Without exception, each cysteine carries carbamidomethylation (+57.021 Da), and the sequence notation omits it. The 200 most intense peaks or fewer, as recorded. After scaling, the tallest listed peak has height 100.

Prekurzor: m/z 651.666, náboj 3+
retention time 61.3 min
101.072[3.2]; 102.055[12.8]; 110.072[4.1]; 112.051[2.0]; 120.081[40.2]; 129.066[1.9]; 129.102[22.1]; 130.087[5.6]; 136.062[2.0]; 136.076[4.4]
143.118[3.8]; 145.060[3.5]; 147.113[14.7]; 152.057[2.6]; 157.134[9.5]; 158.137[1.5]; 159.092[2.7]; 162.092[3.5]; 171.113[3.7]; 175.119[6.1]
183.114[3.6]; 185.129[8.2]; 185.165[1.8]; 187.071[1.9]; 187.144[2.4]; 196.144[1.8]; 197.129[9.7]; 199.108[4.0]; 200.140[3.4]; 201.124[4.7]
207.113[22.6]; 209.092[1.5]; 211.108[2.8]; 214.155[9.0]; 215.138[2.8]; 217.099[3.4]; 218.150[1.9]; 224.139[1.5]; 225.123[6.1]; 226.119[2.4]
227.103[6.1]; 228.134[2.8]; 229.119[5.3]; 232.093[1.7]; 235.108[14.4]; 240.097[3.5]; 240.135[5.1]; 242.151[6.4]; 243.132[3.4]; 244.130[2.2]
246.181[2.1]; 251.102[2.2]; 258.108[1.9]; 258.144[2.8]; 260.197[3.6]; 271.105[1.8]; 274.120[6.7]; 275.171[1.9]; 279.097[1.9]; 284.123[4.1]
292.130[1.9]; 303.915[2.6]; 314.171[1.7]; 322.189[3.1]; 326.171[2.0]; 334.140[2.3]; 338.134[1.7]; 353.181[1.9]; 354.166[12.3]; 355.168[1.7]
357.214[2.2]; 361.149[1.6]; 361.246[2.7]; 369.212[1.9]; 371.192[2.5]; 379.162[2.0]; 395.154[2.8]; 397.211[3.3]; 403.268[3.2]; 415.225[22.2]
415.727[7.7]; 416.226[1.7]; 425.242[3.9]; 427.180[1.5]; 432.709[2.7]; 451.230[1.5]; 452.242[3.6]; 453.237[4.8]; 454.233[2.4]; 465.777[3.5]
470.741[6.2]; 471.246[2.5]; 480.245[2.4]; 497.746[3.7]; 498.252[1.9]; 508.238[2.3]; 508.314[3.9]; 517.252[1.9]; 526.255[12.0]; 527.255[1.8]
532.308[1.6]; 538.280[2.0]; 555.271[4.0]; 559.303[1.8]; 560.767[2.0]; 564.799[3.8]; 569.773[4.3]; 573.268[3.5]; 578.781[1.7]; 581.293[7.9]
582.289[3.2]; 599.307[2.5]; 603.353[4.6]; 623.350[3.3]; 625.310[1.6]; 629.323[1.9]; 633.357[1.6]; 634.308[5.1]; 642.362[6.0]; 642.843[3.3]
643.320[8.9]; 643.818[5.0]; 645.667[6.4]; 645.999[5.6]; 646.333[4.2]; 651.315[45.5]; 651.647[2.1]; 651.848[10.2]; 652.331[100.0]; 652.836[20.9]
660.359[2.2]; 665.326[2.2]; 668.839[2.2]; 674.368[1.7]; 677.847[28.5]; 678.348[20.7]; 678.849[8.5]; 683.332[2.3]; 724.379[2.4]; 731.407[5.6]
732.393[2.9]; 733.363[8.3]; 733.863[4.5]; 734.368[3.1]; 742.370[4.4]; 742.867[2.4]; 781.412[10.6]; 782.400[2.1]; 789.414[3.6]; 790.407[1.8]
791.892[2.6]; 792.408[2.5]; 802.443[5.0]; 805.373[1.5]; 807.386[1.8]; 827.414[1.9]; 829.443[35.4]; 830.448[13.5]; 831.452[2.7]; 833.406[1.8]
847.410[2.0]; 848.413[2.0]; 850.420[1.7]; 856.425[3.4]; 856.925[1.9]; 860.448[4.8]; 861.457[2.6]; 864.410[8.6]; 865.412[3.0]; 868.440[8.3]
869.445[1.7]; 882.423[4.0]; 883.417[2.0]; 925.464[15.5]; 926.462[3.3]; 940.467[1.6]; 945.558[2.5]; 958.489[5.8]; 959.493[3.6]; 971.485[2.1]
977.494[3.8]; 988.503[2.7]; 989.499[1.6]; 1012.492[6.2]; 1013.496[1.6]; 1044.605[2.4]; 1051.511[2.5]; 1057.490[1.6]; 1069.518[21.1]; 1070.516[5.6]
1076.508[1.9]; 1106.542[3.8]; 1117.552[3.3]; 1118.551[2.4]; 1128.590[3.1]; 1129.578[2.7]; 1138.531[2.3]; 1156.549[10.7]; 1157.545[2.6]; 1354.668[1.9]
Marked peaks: y7 = 829.443 | y12^2 = 677.847 | y7^2 = 415.225 | y1-H2O = 129.102 | y12^2+i = 678.348 | y1 = 147.113 | y7+i = 830.448 | immonium E = 102.055 | b3-NH3 = 354.166 | internal PEGLE = 526.255 | a2 = 214.155 | b8-H2O = 864.410 | y12^2+2i = 678.849 | y13-H2O^2 = 733.363 | b5-H2O = 581.293 | y7^2+i = 415.727 | precursor-H2O^3 = 645.667 | b2 = 242.151 | y8-H2O^2 = 470.741 | b2-NH3 = 225.123 | y8 = 958.489 | y1-NH3 = 130.087 | precursor-H2O^3+i = 645.999 | b4-NH3 = 453.237 | y5 = 603.353 | y13-H2O^2+i = 733.863 | y13^2 = 742.370 | precursor-H2O^3+2i = 646.333 | internal PEG = 284.123 | b8 = 882.423 | b10-H2O = 1106.542 | b9-H2O = 977.494 | y10^2 = 564.799 | y8+i = 959.493 | y15^2 = 856.425 | internal PEGL = 397.211 | a1 = 101.072 | y3 = 403.268 | y13-H2O^2+2i = 734.368 | y10 = 1128.590 | b8-H2O+i = 865.412 | y6 = 732.393 | y2-NH3 = 258.144 | y7+2i = 831.452 | internal LEVE = 471.246 | b5 = 599.307 | b3 = 371.192 | y13^2+i = 742.867 | internal PEAEKQ = 683.332 | y12-H2O^2 = 668.839 | internal VEP = 326.171 | y15^2+i = 856.925 | y11^2 = 629.323 | y2 = 275.171 | b3-H2O = 353.181 | b7-H2O = 807.386 | internal PEGLE+i = 527.255 | b3-NH3+i = 355.168 | y7^2+2i = 416.226 | y8-H2O = 940.467 | y4 = 532.308 | b2-H2O = 224.139 | internal EPEA = 427.180
Possible peptides:
1. QLEVEPEGLEPEAEKQK: 99%
Mods: none; Calculated mass: 1951.9739 Da; Cleavages seen: 15 of 16; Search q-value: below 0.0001

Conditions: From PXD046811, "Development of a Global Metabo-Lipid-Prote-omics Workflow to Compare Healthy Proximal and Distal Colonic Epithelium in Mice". Sample source (organism): Mus musculus. Recorded for this sample: genotype: wild type; health: healthy. Protease for the digest: trypsin. Setup: Q Exactive HF-X, HCD.